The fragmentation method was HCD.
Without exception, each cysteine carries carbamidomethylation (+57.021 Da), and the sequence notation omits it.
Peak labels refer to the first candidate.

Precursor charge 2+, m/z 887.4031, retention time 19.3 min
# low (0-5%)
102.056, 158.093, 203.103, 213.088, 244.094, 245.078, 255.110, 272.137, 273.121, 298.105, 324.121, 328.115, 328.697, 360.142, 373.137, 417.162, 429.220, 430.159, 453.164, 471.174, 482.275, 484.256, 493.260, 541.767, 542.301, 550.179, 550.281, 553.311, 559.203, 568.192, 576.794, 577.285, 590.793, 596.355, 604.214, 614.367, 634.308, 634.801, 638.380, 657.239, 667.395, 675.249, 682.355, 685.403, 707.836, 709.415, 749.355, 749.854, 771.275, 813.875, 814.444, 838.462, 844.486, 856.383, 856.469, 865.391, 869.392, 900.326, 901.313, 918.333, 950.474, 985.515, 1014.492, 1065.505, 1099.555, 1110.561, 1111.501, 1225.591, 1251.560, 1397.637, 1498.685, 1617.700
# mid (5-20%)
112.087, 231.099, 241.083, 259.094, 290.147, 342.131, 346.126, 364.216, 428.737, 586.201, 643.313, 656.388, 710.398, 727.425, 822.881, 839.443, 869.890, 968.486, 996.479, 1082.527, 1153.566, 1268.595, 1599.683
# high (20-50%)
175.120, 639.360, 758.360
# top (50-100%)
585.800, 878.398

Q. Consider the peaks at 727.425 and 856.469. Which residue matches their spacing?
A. Delta = 129.044; match: glutamate (E) (residue mass 129.043).

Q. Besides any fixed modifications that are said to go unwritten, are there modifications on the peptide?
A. The answer is no.

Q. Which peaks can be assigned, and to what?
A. 175.120 (y1), 290.147 (y2), 656.388 (y5), 727.425 (y6), 856.469 (y7), 428.737 (y7++), 985.515 (y8), 493.260 (y8++), 1099.555 (y9), 550.281 (y9++), 585.800 (y10++), 643.313 (y11++), 707.836 (y12++), 758.360 (y13++), 822.881 (y14++), 259.094 (b2), 360.142 (b3), 604.214 (b5), 675.249 (b6), 918.333 (b8), 1599.683 (b14), 158.093 (y1-NH3), 272.137 (y2-H2O), 273.121 (y2-NH3), 429.220 (y3-NH3), 638.380 (y5-H2O), 639.360 (y5-NH3), 709.415 (y6-H2O), 710.398 (y6-NH3), 838.462 (y7-H2O), 839.443 (y7-NH3), 968.486 (y8-NH3), 484.256 (y8-H2O++), 1082.527 (y9-NH3), 541.767 (y9-NH3++), 1153.566 (y10-NH3), 576.794 (y10-H2O++), 577.285 (y10-NH3++), 1268.595 (y11-NH3), 634.308 (y11-H2O++), 634.801 (y11-NH3++), 1397.637 (y12-NH3), 1498.685 (y13-NH3), 749.355 (y13-H2O++), 813.875 (y14-H2O++), 241.083 (b2-H2O), 342.131 (b3-H2O), 471.174 (b4-H2O), 586.201 (b5-H2O), 657.239 (b6-H2O), 900.326 (b8-H2O), 901.313 (b8-NH3), 102.056 (a1), 231.099 (a2), 878.398 (precursor-H2O++), 244.094 (int(NE)), 245.078 (int(ED)), 328.115 (int(TED-H2O)), 346.126 (int(TED)), 373.137 (int(NEE)), 417.162 (int(TEDA)), 430.159 (int(EDAN)), 482.275 (int(PLRD)), 112.087 (imm. R-NH3), 749.854 (y13-H2O++ M+1)

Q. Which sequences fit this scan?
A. EETEDANEEAPLRDR - secure

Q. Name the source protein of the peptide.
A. Sarcalumenin (SRL, Q86TD4), residues 21 to 35.